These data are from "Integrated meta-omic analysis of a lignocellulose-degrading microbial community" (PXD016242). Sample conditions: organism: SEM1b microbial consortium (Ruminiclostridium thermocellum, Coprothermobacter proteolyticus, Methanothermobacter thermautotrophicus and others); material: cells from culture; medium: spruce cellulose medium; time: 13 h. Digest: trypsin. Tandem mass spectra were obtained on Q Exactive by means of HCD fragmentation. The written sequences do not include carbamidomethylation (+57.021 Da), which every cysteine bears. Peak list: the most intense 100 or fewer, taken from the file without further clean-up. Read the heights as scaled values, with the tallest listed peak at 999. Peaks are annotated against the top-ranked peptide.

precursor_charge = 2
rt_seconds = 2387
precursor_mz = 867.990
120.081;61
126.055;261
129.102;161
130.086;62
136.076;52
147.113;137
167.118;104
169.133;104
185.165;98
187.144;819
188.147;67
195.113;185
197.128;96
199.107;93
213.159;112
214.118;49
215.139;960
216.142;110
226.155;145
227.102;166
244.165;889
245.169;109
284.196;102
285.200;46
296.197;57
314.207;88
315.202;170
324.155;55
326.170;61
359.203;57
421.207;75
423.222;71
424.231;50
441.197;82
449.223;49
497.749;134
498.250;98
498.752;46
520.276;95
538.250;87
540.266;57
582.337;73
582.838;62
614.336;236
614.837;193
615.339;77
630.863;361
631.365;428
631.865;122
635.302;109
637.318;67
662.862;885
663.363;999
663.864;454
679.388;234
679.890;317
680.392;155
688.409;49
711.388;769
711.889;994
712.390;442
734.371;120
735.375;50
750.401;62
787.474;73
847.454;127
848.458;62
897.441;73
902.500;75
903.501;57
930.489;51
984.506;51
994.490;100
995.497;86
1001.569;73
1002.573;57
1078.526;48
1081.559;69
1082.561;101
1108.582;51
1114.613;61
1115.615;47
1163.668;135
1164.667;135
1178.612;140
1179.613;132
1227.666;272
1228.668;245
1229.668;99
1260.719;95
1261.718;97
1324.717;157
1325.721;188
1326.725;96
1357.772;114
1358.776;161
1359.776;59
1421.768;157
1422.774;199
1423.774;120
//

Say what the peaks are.
y1 +K (147.113), y2 +P (244.165), y3 +A (315.202), y6 +IM[+15.9949]I (688.409), y7 +V (787.474), y8 +D (902.500), y9 +V (1001.569), y11 +PE (1227.666), y11^2 (614.336), y12 +P (1324.717), y12^2 (662.862), y13 +P (1421.768), y13^2 (711.388), b2 +TI (215.139), b3 +V (314.207), y1-18 (129.102), y1-17 (130.086), y2-18 (226.155), y11-64 (1163.668), y11-64^2 (582.337), y12-64 (1260.719), y12-64^2 (630.863), y13-64 (1357.772), y13-64^2 (679.388), b2-18 (197.128), b3-18 (296.197), b9-18 (930.489), a2 (187.144), internal PP-28 (167.118), internal IV-28 (185.165), internal PP (195.113), internal PE-28 (199.107), internal IV (213.159), internal PE (227.102), internal PPE (324.155), internal PEV (326.170), internal PPPE (421.207), internal PPEV (423.222), internal PEVD (441.197), internal PPPEV (520.276), internal PPEVD (538.250), internal PEVDV (540.266), internal PPPEVD (635.302), internal PPEVDV (637.318), a2+i (188.147), b2+i (216.142), y2+i (245.169), y11-64^2+i (582.838), y11^2+i (614.837), y11^2+2i (615.339), y12-64^2+i (631.365), y12-64^2+2i (631.865), y12^2+i (663.363), y12^2+2i (663.864), y13-64^2+i (679.890), y13-64^2+2i (680.392), y13^2+i (711.889), y13^2+2i (712.390), y8+i (903.501), y9+i (1002.573), y11-64+i (1164.667), y11+i (1228.668), y11+2i (1229.668), y12-64+i (1261.718), y12+i (1325.721), y12+2i (1326.725), y13-64+i (1358.776), y13-64+2i (1359.776), y13+i (1422.774), y13+2i (1423.774)

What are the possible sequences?
TIVPPPEVDVIM[+15.9949]IAPK
Confidence: 99%

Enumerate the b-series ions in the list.
b2 and b3.

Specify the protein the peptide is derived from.
Ketol-acid reductoisomerase (NADP(+)) (ilvC, A3DIE1, Acetivibrio thermocellus), residues 116 to 131.